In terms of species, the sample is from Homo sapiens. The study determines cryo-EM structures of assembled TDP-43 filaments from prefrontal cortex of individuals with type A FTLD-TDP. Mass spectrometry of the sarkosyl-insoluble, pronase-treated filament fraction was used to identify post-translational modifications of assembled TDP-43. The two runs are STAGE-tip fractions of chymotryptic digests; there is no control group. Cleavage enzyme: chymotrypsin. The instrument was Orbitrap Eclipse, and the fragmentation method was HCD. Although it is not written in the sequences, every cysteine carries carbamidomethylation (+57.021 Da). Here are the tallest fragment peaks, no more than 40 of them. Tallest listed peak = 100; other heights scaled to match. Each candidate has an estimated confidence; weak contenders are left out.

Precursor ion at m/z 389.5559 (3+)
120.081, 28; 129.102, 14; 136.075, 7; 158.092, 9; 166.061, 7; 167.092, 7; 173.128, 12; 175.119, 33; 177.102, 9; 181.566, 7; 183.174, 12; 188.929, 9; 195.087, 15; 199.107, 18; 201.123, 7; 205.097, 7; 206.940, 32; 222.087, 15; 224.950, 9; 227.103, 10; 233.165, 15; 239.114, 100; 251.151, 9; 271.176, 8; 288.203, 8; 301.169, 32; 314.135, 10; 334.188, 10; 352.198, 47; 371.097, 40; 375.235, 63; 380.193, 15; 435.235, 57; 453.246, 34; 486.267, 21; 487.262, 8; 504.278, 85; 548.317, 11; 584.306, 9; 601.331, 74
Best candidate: THITIPESLR
Reliability: high
Could also be: none in contention
Modifications: none | Bonds covered: 8 of 9 | Observed mass: 1165.646 Da | Specificity: one end was not made by the enzyme | Stretches of unproven order: T1-H2
Matched peaks:
158.092	y1-NH3
173.128	SL-CO internal
175.119	y1
199.107	PE-CO internal
201.123	SL internal
227.103	PE internal
239.114	b2
251.151	HI internal
271.176	y2-NH3
288.203	y2
301.169	y5++
314.135	PES internal
334.188	b3-H2O
352.198	b3
375.235	y3
435.235	b4-H2O
453.246	b4
486.267	y4-H2O
504.278	y4
548.317	b5-H2O
584.306	y5-NH3
601.331	y5